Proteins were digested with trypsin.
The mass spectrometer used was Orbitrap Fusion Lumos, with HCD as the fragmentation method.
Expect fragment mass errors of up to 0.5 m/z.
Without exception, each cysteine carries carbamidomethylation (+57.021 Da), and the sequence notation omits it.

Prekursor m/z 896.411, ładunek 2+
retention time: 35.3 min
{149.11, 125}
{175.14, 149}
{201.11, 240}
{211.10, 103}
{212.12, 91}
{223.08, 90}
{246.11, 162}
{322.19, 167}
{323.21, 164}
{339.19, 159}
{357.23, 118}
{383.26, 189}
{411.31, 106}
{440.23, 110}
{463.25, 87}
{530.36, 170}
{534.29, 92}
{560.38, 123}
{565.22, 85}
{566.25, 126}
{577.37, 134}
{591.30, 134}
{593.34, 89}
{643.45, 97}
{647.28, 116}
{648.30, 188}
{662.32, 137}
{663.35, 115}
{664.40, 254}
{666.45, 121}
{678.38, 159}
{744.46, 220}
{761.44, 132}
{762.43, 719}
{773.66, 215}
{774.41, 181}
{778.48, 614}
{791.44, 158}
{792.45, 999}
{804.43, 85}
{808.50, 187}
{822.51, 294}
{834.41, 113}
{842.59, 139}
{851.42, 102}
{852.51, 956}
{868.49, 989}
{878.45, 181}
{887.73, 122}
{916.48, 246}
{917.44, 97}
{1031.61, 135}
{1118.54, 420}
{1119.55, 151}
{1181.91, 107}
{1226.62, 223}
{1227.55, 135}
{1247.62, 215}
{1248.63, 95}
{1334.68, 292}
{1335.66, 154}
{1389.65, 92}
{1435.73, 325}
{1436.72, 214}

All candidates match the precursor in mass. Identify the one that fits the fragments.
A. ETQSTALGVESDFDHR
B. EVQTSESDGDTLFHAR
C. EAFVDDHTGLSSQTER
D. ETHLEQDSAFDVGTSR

B, namely EVQTSESDGDTLFHAR. For the b and y ions, the match counts are 2 for A, 15 for B, 3 for C and 3 for D.

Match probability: 99%
Peak annotations:
* 175.14 = y1+
* 201.11 = a2+
* 211.10 = b2-H2O+
* 246.11 = y2+
* 339.19 = b3-H2O+
* 357.23 = b3+
* 383.26 = y3+
* 440.23 = b4-H2O+
* 530.36 = y4+
* 643.45 = y5+
* 744.46 = y6+
* 761.44 = b7+
* 887.73 = prec-H2O++
* 916.48 = y8+
* 917.44 = y8+ iso1
* 1031.61 = y9+
* 1118.54 = y10+
* 1119.55 = y10+ iso1
* 1247.62 = y11+
* 1248.63 = y11+ iso1
* 1334.68 = y12+
* 1335.66 = y12+ iso1
* 1435.73 = y13+
* 1436.72 = y13+ iso1